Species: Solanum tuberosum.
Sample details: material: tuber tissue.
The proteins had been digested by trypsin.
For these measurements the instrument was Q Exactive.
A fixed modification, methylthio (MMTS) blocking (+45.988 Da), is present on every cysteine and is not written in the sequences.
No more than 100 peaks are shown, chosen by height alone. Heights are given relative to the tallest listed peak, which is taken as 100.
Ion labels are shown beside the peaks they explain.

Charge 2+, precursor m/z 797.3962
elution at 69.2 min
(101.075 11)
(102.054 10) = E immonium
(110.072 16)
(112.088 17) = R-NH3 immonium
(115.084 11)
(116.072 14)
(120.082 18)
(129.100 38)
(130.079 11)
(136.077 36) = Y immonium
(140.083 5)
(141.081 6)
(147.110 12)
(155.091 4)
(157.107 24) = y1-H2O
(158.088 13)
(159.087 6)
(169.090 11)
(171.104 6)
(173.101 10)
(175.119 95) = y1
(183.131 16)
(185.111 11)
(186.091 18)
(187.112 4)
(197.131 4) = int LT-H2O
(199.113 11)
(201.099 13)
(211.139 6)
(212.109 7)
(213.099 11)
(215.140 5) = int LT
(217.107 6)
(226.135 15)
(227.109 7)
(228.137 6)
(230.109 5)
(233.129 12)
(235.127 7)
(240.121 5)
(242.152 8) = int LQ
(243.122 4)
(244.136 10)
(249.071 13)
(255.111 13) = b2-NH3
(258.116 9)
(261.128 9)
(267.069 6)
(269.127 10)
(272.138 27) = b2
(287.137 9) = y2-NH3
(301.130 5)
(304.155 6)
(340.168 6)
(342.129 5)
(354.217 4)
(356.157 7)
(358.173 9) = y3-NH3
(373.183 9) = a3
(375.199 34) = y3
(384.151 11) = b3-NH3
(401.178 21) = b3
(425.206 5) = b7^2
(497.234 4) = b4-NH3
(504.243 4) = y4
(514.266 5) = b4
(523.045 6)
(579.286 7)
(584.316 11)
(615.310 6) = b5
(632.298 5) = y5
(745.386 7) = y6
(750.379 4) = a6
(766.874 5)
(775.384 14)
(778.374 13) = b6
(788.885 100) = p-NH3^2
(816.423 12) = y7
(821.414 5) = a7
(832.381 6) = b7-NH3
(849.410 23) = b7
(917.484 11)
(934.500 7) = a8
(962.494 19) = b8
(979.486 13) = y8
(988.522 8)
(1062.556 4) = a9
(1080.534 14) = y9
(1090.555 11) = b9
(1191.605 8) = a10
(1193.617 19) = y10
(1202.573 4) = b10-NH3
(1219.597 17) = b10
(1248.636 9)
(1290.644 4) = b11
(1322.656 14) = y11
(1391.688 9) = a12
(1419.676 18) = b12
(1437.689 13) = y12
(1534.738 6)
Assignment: RDELTYALQEAER
Reliability: 99%
Modifications: none
Intensity explained: 58%
Bonds covered: 12 of 12
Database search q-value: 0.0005
Observed mass: 1592.778 Da